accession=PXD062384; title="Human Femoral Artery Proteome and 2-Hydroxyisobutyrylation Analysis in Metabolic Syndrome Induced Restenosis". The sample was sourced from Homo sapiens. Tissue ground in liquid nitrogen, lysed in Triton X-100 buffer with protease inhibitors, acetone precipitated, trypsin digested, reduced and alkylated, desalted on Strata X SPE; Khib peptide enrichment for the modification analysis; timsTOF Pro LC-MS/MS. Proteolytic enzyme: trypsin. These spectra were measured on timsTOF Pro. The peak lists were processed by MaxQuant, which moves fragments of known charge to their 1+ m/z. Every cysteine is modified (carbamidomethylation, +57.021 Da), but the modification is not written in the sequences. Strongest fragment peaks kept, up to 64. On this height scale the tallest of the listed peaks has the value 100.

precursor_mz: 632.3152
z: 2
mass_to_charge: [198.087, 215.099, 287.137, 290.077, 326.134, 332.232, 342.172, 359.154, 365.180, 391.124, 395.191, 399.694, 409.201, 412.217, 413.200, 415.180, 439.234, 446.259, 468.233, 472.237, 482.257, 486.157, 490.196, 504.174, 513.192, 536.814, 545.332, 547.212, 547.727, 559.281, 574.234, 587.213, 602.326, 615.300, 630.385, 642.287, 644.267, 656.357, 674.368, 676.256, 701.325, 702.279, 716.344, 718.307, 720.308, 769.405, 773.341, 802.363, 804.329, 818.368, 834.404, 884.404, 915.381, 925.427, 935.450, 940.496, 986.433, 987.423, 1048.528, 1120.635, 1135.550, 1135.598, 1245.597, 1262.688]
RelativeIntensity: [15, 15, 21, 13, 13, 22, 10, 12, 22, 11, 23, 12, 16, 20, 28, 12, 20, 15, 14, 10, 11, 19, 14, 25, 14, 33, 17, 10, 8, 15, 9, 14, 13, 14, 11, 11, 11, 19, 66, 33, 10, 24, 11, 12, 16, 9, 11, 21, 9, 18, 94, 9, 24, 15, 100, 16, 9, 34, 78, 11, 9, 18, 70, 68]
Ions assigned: 446.26 is y4, 545.33 is y5 +V, 674.37 is y6 +E, 834.40 is y7 +C, 935.45 is y8 +T, 468.23 is y8^2, 1048.53 is y9 +L, 1135.55 is y10 +S, 818.37 is b7, 656.36 is y6-18, 559.28 is y10-18^2, 198.09 is b2-18, 412.22 is b4-18, 413.20 is b4-17, 702.28 is b6-17, 915.38 is b8-18, 986.43 is b9-18, 987.42 is b9-17, 391.12 is int. TCE, 415.18 is int. EVDA, 490.20 is int. TCEV, 504.17 is int. CEVD
Call: QSLTCEVDALK - firm
Calculated monoisotopic mass: 1262.6177 Da | Precursor mass error: -1.4 ppm | Cleavages seen: 7 of 10 | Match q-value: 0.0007 | Taxon: Homo sapiens | Order not fixed by the main ion series: D8-K11